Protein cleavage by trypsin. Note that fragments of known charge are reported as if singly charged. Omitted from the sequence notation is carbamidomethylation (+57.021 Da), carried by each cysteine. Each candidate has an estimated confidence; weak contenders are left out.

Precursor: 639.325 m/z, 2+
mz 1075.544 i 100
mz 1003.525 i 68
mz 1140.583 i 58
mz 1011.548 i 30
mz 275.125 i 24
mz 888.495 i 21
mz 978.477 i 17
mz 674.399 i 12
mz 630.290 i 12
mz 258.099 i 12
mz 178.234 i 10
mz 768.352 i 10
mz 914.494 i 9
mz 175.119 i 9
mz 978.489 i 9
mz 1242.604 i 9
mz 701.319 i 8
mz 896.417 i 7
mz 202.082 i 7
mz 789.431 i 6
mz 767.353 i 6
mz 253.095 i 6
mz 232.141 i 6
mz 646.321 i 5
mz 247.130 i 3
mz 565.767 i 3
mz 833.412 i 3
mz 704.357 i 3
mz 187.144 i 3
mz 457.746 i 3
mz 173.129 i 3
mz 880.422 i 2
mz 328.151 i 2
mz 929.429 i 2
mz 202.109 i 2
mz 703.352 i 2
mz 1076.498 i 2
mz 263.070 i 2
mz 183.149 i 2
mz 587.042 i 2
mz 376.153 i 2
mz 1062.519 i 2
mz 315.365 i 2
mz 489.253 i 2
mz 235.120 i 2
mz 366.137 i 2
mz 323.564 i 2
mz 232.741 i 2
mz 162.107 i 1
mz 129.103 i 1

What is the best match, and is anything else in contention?
HHDVDCIIIR
Probability correct: 99%
Runners-up: none close

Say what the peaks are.
- y8, 1003.525
- y9, 1140.583
- b2, 275.125
- y7, 888.495
- y5, 674.399
- y1, 175.119
- y6, 789.431
- a2, 247.130

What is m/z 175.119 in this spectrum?
The m/z 175.119 peak is y1, meaning the last residue (R), charge 1+.